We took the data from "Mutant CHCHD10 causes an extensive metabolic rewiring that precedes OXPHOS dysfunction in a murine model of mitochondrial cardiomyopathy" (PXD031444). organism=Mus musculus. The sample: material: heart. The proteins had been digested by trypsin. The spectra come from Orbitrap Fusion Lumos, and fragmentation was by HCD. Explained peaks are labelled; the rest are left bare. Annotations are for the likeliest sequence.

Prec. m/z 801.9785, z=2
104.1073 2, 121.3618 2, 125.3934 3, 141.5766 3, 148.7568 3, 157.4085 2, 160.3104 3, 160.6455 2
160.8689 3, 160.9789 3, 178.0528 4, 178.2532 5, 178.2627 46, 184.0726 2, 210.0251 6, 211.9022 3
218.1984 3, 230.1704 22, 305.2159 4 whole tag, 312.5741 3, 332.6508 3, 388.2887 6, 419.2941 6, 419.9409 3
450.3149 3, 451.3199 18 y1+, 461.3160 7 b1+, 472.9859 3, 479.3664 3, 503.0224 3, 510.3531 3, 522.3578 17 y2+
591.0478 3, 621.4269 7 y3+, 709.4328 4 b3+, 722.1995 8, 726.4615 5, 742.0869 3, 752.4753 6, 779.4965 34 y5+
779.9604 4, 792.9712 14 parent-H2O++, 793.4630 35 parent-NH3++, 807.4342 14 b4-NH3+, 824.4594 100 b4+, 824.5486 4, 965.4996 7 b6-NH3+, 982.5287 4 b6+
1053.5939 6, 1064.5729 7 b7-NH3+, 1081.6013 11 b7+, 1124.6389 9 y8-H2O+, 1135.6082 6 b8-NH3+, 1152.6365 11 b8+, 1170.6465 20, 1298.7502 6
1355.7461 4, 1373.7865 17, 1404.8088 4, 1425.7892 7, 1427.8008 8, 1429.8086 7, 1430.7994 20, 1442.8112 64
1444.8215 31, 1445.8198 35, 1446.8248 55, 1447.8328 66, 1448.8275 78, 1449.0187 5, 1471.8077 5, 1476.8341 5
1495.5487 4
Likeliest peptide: [+304.2071]-RTFDSAVAK[+304.2071]
Confidence: 99%
Modified residues: a TMTpro tag on the N-terminus and a TMTpro tag on K9 | Calculated monoisotopic mass: 1601.9386 Da | Cleavages seen: 6 of 8 | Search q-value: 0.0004 | From protein: MICOS complex subunit Mic60 (Immt, Q8CAQ8) | Position in protein: 442-450 | Taxon: Mus musculus | Neutral mass: 1601.942 Da